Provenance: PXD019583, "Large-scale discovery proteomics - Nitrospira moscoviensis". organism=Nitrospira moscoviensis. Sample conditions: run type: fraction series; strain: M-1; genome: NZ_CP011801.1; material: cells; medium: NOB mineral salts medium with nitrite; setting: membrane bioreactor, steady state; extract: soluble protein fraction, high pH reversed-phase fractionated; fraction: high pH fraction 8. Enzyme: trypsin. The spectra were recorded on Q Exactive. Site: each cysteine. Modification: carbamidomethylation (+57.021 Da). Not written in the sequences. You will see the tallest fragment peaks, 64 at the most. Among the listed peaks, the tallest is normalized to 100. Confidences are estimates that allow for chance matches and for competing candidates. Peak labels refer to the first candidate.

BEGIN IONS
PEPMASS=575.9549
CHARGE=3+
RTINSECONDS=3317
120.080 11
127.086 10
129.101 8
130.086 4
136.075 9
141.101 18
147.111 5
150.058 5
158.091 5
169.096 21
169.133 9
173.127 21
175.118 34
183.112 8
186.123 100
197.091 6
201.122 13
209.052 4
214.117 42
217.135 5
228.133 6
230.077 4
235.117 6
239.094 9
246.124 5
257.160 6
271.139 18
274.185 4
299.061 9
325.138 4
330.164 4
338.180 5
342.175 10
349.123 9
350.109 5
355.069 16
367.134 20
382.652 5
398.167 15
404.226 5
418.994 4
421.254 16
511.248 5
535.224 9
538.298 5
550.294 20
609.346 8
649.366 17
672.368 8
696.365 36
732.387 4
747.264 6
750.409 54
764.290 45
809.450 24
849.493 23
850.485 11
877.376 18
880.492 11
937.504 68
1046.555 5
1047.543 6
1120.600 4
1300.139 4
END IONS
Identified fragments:
175.118	y(1)
274.185	y(2)
421.254	y(3)
550.294	y(4)
649.366	y(5)
750.409	y(6)
849.493	y(7)
230.077	b(2)
367.134	b(3)
535.224	b(5)
325.138	b(6)++
764.290	b(7)
382.652	b(7)++
877.376	b(8)
158.091	y(1)-NH3
257.160	y(2)-NH3
404.226	y(3)-NH3
349.123	b(3)-H2O
350.109	b(3)-NH3
747.264	b(7)-NH3
330.164	int(TVE)
398.167	int(PAND)
511.248	int(PANDI)
120.080	Imm-F
Best candidate: NDHPANDIVTVEFVR
Posterior probability: 0.99
Mods: none | Molecular formula: C75H116N22O25 | Calculated mass: 1724.8482 Da | Explained intensity: 38% | Backbone bonds with an ion: 12 of 14 | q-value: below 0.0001 | Protein: Plastocyanin-like domain-containing protein (NITMOv2_3660, A0A0K2GHG0) | Location: 918-932 | Neutral mass: 1724.843 Da
Further peaks fit a co-eluting peptide: NVGAISAYLSR [z=2] - b(2) 214.117, b(3) 271.139, b(4) 342.175, y(4) 538.298, y(6) 696.365, y(7) 809.450, y(9) 937.504